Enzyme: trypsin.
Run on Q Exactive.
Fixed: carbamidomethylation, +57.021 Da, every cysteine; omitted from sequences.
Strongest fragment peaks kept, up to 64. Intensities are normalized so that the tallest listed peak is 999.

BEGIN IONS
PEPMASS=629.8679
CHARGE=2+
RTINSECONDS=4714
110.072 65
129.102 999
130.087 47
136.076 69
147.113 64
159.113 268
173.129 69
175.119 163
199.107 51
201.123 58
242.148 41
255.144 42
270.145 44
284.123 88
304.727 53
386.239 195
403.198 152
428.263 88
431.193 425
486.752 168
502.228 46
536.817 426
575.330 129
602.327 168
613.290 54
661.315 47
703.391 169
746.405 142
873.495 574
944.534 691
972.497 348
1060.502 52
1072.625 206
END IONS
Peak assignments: y9 = 944.534; y8 = 873.495; y10^2 = 536.817; a2 = 159.113; y10 = 1072.625; b4 = 386.239; y6 = 703.391; y1 = 175.119; y5 = 575.330; y4 = 428.263; int LQ = 242.148
Proposed peptide: SVKAGLQFPVGR 99%
Modified residues: none
Calculated mass: 1257.7194 Da
Matched intensity: 48%
Bond coverage: 7 of 11
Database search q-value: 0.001
Neutral mass: 1257.721 Da
Order taken from the database: S1-V2, G5-L6, P9-G11